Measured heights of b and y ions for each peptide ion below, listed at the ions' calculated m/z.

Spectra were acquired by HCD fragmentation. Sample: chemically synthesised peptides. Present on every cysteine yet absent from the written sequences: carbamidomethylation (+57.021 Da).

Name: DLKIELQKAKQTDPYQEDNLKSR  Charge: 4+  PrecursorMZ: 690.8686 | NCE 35
175.119 100 y1
229.118 22 b2
252.169 9 y4^2
262.151 40 y2
309.190 18 y5^2
357.213 14 b3
366.704 13 y6^2
390.246 42 y3
431.225 5 y7^2
470.297 37 b4
495.254 11 y8^2
536.970 9 b14^3
576.786 14 y9^2
599.340 25 b5
625.312 84 y10^2
682.826 24 y11^2
698.912 15 b12^2
712.424 9 b6
715.367 13 b18^3
721.378 12 y18^3
732.400 55 y6
756.425 24 b13^2
764.392 18 y19^3
802.087 13 y20^3
861.442 74 y7
886.483 8 b15^2
989.501 41 y8
1152.564 13 y9
1249.617 15 y10

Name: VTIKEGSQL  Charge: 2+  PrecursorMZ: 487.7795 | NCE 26
132.102 24 y1
201.123 65 b2
260.160 4 y2
314.207 1 b3
347.193 1 y3
387.721 4 y7^2
404.214 3 y4
422.232 10 b8^2
438.245 6 y8^2
442.302 2 b4
533.257 5 y5
571.345 3 b5
628.366 4 b6
661.352 34 y6
715.398 16 b7
774.436 100 y7
843.457 32 b8
875.483 45 y8

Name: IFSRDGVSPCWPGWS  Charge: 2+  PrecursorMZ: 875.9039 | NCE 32
261.160 11 b2
292.129 26 y2
349.151 5 y3
446.203 100 y4
504.293 3 b4
560.266 3 b10^2
619.320 6 b5
632.283 16 y5
653.306 3 b11^2
676.341 4 b6
775.410 20 b7
823.383 3 b14^2
862.442 35 b8
889.366 7 y7
959.495 1 b9
1119.525 32 b10
1305.604 60 b11
1459.679 14 b13
1490.648 1 y13

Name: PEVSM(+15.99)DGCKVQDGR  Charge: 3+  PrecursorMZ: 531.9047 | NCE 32
175.119 4 y1
227.103 94 b2
232.140 100 y2
238.117 1 y4^2
287.651 1 y5^2
326.171 21 b3
347.167 16 y3
351.698 8 y6^2
413.203 5 b4
431.714 5 y7^2
460.224 40 y8^2
475.226 52 y4
510.710 1 b9^2
517.738 14 y9^2
560.238 9 b5
560.244 9 b10^2
574.294 55 y5
591.255 14 y10^2
624.273 1 b11^2
634.772 74 y11^2
675.265 13 b6
681.787 8 b12^2
684.306 84 y12^2
702.389 21 y6
732.287 3 b7
748.827 53 y13^2
862.420 6 y7
892.318 4 b8
919.441 17 y8
1020.412 3 b9
1034.468 12 y9
1119.481 1 b10
1181.504 1 y10
1268.536 3 y11

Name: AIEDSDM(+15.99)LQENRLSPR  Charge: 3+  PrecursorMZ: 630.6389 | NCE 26
185.128 17 b2
314.171 2 b3
359.204 1 y3
371.720 1 y6^2
429.198 1 b4
436.241 3 y7^2
500.270 4 y8^2
556.812 3 y9^2
630.330 13 y10^2
687.843 5 y11^2
731.359 15 y12^2
788.873 34 y13^2
853.394 100 y14^2
858.399 1 b15^2
909.936 1 y15^2

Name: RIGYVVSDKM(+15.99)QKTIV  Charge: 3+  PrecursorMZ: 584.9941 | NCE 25
118.086 10 y1
231.170 35 y2
295.176 7 b5^2
332.218 7 y3
344.711 15 b6^2
368.207 5 y6^2
388.227 11 b7^2
432.255 29 y7^2
445.740 2 b8^2
460.313 6 y4
489.768 5 y8^2
490.277 27 b4
509.788 1 b9^2
533.284 18 y9^2
582.818 8 y10^2
583.305 7 b10^2
588.372 6 y5
589.346 100 b5
647.335 25 b11^2
688.414 37 b6
711.382 76 b12^2
735.407 13 y6
761.906 52 b13^2
775.446 8 b7
818.448 16 b14^2
890.473 22 b8
978.529 4 y8
1018.568 10 b9
1065.561 8 y9

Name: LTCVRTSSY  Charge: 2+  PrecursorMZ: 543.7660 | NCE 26
182.081 17 y1
215.139 30 b2
269.113 13 y2
356.145 1 y3
375.170 4 b3
409.713 1 b7^2
436.700 20 y7^2
453.229 4 b8^2
457.193 2 y4
474.238 2 b4
487.224 18 y8^2
613.294 17 y5
630.339 4 b5
712.362 24 y6
731.387 3 b6
818.419 12 b7
872.393 100 y7
905.451 15 b8
973.441 36 y8

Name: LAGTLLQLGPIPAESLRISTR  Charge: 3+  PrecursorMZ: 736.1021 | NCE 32
175.119 3 y1
185.128 7 b2
242.150 8 b3
276.167 1 y2
343.198 12 b4
363.199 1 y3
416.754 2 y7^2
456.282 11 b5
476.283 1 y4
565.320 14 y10^2
569.366 3 b6
621.862 1 y11^2
670.388 29 y12^2
697.424 4 b7
698.899 100 y13^2
755.441 57 y14^2
819.470 48 y15^2
832.500 1 y7
867.530 1 b9
876.012 40 y16^2
932.554 12 y17^2
983.078 1 y18^2
1011.589 6 y19^2
1016.594 1 b20^2
1047.108 1 y20^2
1129.632 2 y10